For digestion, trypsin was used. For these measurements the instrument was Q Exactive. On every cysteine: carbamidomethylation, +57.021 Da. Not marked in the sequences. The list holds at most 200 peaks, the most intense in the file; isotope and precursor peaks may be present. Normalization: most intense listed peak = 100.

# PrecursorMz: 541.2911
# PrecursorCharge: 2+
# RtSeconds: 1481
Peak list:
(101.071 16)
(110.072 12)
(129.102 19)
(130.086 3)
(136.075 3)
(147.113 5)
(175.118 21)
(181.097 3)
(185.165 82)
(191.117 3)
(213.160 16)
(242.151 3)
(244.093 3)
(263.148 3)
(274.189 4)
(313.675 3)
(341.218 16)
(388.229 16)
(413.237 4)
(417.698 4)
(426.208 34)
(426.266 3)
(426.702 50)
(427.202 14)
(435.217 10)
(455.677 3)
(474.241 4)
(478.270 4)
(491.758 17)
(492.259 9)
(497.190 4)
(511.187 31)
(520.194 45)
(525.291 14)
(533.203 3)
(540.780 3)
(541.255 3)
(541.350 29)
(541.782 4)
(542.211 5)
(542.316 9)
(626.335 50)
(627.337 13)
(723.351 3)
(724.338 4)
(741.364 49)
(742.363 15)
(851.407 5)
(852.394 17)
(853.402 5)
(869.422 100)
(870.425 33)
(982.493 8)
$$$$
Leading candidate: VIQDTHNVR (confidence 0.99)
Modified residues: none; Elemental formula: C45H76N16O15; Precursor mass error: +0.0 ppm; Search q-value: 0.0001; Order not fixed by the main ion series: none
Fragment matches: 101.071 (immonium Q); 110.072 (immonium H); 175.118 (y(1)); 185.165 (a(2)); 213.160 (b(2)); 242.151 (IQ internal); 244.093 (QD internal); 263.148 (y(4)^2); 274.189 (y(2)); 313.675 (y(5)^2); 341.218 (b(3)); 388.229 (y(3)); 426.208 (y(7)-H2O^2); 426.702 (y(7)-NH3^2); 427.202 (y(7)-NH3^2 iso1); 435.217 (y(7)^2); 491.758 (y(8)^2); 492.259 (y(8)^2 iso1); 525.291 (y(4)); 626.335 (y(5)); 627.337 (y(5) iso1); 723.351 (y(6)-H2O); 724.338 (y(6)-NH3); 741.364 (y(6)); 742.363 (y(6) iso1); 851.407 (y(7)-H2O); 852.394 (y(7)-NH3); 853.402 (y(7)-NH3 iso1); 869.422 (y(7)); 870.425 (y(7) iso1); 982.493 (y(8))